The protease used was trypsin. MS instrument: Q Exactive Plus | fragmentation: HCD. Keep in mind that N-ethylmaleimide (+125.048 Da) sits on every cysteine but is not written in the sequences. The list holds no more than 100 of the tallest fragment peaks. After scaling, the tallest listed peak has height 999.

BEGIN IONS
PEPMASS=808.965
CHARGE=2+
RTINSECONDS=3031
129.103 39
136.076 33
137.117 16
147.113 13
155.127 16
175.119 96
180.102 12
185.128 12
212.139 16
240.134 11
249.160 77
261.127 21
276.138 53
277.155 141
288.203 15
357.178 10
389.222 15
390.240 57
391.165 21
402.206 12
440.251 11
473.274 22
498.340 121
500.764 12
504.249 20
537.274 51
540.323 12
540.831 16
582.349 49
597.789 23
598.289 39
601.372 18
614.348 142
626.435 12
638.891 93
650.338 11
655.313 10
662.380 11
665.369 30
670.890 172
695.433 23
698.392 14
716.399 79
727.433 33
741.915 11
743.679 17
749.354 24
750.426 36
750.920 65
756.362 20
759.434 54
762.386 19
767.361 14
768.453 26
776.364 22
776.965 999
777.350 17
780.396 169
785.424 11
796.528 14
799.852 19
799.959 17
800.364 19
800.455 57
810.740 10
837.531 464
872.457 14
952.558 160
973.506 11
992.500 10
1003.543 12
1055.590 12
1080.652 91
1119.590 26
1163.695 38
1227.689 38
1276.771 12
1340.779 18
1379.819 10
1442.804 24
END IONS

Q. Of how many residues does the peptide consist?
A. 13 residues.

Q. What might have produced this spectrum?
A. YLIM[Oxidation]KDPNKPIIR
Est. probability: 0.99

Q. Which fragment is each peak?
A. 776.965 is precursor-CH4SO 2+, 837.531 is y7, 670.890 is y11 2+, 780.396 is b6, 952.558 is y8, 614.348 is y10 2+, 277.155 is b2, 498.340 is y4, 175.119 is y1, 638.891 is y11-CH4SO 2+, 1080.652 is y9, 716.399 is b6-CH4SO, 249.160 is a2, 800.455 is precursor-NH3 2+, 390.240 is b3, 276.138 is int M[Oxidation]K, 537.274 is b4, 582.349 is y10-CH4SO 2+, 1163.695 is y10-CH4SO, 1227.689 is y10, 136.076 is Imm-Y, 727.433 is y12 2+, 665.369 is b5, 1119.590 is b9, 1442.804 is b12, 695.433 is y12-CH4SO 2+, 473.274 is b4-CH4SO, 391.165 is int M[Oxidation]KD, 261.127 is int IM[Oxidation], 504.249 is int IM[Oxidation]KD, 762.386 is b6-H2O, 1340.779 is y11, 601.372 is b5-CH4SO, 799.959 is precursor-H2O 2+, 540.831 is y9 2+, 389.222 is int IM[Oxidation]K, 288.203 is y2, 626.435 is y5, 1276.771 is y11-CH4SO, 1055.590 is b9-CH4SO, 662.380 is y11-NH3 2+

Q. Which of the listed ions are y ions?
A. y1, y2, y4, y5, y7, y8, y9, y10, y11 and y12.

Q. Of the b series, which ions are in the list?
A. b2, b3, b4, b5, b6, b9 and b12.

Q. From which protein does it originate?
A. Eukaryotic translation initiation factor 3 subunit D-1 (eIF3d1, Q9VCK0), residues 513 to 525.